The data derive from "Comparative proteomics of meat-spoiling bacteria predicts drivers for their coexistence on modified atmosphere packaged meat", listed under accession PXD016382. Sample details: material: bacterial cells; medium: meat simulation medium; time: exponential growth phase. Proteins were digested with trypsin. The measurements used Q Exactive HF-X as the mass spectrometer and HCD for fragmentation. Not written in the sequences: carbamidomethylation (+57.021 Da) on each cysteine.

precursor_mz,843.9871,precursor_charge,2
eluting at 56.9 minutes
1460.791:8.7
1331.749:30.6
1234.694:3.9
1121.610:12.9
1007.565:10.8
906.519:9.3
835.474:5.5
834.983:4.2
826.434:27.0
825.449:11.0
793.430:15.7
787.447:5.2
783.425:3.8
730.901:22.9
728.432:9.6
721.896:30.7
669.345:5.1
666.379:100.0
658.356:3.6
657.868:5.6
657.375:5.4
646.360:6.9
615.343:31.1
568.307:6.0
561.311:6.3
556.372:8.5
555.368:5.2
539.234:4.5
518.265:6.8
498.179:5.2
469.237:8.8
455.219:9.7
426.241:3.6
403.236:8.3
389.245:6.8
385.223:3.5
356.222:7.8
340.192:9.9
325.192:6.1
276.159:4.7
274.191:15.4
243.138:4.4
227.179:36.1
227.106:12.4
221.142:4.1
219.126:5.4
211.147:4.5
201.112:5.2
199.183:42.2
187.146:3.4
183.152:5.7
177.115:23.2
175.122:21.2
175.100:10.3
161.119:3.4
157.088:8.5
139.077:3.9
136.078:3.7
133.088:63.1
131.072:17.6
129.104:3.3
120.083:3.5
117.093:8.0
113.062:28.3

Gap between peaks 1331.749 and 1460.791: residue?
Gap 129.042: glutamate (E), residue mass 129.043.

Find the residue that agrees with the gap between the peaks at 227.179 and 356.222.
The spacing comes out at 129.043. That corresponds to glutamate (E), residue mass 129.043.

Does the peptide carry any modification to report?
Modifications to report: none.

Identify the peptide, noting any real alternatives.
LIEPLNTLFKDEVR
Estimated probability: 99%

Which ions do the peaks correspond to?
175.122: y1 +R | 274.191: y2 +V | 403.236: y3 +E | 518.265: y4 +D | 646.360: y5 +K | 793.430: y6 +F | 906.519: y7 +L | 1007.565: y8 +T | 1121.610: y9 +N | 561.311: y9(2+) | 1234.694: y10 +L | 1331.749: y11 +P | 666.379: y11(2+) | 1460.791: y12 +E | 730.901: y12(2+) | 787.447: y13(2+) +I | 227.179: b2 +LI | 356.222: b3 +E | 385.223: y3-18 | 657.375: y11-18(2+) | 657.868: y11-17(2+) | 721.896: y12-18(2+) | 199.183: a2 | 834.983: precursor-18(2+) | 835.474: precursor-17(2+) | 183.152: internal PL-28 | 211.147: internal PL | 227.106: internal EP | 243.138: internal IE | 325.192: internal PLN | 340.192: internal IEP | 426.241: internal PLNT | 120.083: immonium F

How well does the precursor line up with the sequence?
Theoretical m/z 843.9749; mass error +14.5 ppm.

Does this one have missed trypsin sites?
1, after K10.

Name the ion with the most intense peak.
Assignment for m/z 666.379: y11(2+), i.e. the last 11 residues (PLNTLFKDEVR), charge 2+.